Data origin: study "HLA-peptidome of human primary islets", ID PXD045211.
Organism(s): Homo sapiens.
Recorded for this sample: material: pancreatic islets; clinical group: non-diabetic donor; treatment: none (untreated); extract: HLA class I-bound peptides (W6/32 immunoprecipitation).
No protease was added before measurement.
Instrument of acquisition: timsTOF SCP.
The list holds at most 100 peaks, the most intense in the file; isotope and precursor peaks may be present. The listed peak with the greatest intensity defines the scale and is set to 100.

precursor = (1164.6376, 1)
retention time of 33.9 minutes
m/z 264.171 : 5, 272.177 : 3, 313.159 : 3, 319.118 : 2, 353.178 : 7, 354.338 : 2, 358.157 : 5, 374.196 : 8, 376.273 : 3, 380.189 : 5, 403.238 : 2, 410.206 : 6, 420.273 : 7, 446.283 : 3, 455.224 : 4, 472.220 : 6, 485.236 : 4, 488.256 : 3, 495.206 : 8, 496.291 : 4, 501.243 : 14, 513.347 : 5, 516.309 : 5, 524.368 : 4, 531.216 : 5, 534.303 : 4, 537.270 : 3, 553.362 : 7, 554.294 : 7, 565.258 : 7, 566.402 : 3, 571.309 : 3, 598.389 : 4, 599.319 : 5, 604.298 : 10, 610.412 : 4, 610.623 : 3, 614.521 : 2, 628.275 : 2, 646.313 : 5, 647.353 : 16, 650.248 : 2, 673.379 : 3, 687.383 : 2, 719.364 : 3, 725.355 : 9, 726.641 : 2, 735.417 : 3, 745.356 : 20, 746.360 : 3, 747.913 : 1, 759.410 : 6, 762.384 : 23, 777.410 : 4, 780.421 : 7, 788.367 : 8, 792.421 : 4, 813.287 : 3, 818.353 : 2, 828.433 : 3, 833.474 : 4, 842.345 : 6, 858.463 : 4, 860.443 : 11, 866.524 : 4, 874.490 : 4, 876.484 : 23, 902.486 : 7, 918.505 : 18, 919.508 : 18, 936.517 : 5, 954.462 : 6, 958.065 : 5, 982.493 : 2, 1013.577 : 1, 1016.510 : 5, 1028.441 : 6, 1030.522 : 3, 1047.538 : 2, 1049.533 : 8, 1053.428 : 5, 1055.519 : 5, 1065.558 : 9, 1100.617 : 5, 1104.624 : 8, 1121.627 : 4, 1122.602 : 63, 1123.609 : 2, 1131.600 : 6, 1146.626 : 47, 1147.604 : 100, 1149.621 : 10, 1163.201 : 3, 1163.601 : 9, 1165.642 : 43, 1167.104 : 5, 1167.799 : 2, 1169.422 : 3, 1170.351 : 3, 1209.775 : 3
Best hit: FVRDMIREV (confidence 0.99)
Molecular formula: C51H85N15O14S | Calculated mass: 1163.6121 Da | Precursor error: +15.6 ppm | Share of listed intensity explained: 34% | Cleavages seen: 6 of 8 | Protein match: Large ribosomal subunit protein eL36 (RPL36, Q9Y3U8) | Organism: Homo sapiens | Neutral mass: 1163.630 Da | Order taken from the database: F1-R3
Fragment matches: prec-NH3+ at 1147.604; prec-H2O+ at 1146.626; b6+ at 762.384; b6-NH3+ at 745.356; b7+ at 918.505; b7+ isotope at 919.508; y5+ at 647.353; b4-NH3+ at 501.243; y4+ at 516.309; b6-NH3+ isotope at 746.360; b8-NH3+ at 1030.522; b3+ at 403.238; b8+ at 1047.538